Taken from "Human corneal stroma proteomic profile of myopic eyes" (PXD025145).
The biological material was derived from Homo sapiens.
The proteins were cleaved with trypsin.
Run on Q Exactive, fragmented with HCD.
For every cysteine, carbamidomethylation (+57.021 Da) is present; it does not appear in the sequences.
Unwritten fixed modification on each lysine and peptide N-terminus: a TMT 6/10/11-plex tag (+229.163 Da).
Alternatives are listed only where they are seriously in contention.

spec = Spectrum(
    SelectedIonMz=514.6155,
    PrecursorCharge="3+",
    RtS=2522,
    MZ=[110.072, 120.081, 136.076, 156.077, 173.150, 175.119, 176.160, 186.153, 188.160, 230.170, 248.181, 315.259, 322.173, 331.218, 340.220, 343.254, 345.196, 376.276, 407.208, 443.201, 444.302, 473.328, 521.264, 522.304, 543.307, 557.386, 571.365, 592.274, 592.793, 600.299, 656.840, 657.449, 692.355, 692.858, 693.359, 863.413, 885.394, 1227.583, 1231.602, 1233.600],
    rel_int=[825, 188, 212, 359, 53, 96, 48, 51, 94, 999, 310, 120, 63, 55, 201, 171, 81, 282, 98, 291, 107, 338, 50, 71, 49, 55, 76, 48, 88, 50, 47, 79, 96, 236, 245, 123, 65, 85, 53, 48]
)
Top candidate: ITCSGDALPK, carrying a sodium ion in place of a proton (+21.982 Da) at an undetermined site (fairly high)
Measured neutral mass: 1540.825 Da
Identified fragments:
whole tag	230.170
y2	473.328
y1	376.276
b1	343.254
a1	315.259
b2	444.302
y4	657.449
b6	885.394
y9 2+	600.299